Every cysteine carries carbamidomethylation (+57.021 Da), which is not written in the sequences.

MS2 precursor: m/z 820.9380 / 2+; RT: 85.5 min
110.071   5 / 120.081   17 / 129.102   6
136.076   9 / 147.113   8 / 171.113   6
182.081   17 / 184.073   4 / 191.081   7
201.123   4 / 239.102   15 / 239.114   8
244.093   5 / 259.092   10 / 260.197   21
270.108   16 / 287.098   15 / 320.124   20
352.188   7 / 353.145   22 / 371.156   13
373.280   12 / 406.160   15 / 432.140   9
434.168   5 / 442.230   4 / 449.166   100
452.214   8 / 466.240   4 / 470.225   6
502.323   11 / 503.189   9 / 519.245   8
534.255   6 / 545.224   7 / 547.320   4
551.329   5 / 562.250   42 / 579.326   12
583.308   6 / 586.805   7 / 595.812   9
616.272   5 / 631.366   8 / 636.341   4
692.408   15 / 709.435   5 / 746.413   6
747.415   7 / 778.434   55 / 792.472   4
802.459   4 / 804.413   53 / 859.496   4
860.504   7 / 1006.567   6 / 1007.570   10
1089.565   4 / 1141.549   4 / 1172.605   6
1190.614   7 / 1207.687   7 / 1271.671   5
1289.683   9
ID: THLGGILQPGDTVLGY
Match probability: 90%
Runners-up: THGLGILQPGDTVLGY, 5%
The order of two neighbouring residues is in doubt.
PTMs: none
Molecular formula: C74H117N19O23
Error: +2.7 ppm
Backbone bonds with an ion: 9 of 15
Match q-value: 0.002
From protein: 60S ribosomal export protein NMD3 (A0A0F7SHJ0)
Location: 359-374
Species: Phaffia rhodozyma
Observed mass: 1639.861 Da
Cleavage: one end was not made by the enzyme
Order not fixed by the main ion series: T1-H2, L3-G5, Q8-D11
What each peak is (top candidate): 182.081 [y(1)]; 239.102 [y(2)]; 692.408 [b(7)]; 579.326 [b(6)]; 1289.683 [b(13)]; 595.812 [b(12)(2+)]; 136.076 [Y immonium]; 239.114 [b(2)]; 1190.614 [b(12)]; 352.188 [y(3)]; 586.805 [b(12)-18(2+)]; 1172.605 [b(12)-18]; 551.329 [a(6)]; 110.071 [H immonium]; 1271.671 [b(13)-18]; 466.240 [b(5)]; 802.459 [b(8)-18]; 636.341 [b(13)-18(2+)]; 1089.565 [b(11)]

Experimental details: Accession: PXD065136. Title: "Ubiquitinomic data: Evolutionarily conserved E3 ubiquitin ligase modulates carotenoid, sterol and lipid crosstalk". The sample under study is from Phaffia rhodozyma. Experimental condition: strain: CBS 6938; material: cells; time: 12 h culture; extract: K-ε-GG ubiquitin remnant peptide enrichment. Proteolysis: trypsin. Peptides were fragmented with HCD and the spectra were recorded on Q Exactive HF-X.